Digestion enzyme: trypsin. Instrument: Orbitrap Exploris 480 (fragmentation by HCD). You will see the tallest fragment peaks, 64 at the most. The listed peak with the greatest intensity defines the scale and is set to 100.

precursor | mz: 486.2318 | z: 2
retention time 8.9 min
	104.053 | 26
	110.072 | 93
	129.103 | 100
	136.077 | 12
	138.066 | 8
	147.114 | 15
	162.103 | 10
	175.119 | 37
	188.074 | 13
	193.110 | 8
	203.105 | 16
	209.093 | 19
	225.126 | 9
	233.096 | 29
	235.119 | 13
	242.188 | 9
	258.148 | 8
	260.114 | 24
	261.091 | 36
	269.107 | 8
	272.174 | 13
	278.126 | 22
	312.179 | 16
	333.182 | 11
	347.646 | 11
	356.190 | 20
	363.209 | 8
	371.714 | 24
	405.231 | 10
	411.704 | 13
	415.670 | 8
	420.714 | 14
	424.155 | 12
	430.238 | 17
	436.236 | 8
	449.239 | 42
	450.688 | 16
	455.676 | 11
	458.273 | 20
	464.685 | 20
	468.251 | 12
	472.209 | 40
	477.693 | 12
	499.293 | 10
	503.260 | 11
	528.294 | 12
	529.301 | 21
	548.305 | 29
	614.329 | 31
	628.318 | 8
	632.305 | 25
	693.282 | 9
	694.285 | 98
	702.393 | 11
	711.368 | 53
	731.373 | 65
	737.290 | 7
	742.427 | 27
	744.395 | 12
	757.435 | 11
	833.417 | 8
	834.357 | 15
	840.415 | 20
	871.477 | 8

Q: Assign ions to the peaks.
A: {"175.119": "y1", "312.179": "y2", "449.239": "y3", "548.305": "y4", "711.368": "y5", "356.190": "y5(2+)", "840.415": "y6", "420.714": "y6(2+)", "261.091": "b2", "424.155": "b3", "411.704": "y6-18(2+)", "233.096": "a2", "104.053": "imm M", "110.072": "imm H", "136.077": "imm Y"}

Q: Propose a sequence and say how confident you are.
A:
#1 MEYVHHR [99%]

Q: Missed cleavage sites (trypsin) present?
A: No, none.

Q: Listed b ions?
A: b2 and b3.

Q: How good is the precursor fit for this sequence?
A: m/z calculated: 486.2294. Resulting error: +4.9 ppm.

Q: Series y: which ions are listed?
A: y1, y2, y3, y4, y5 and y6.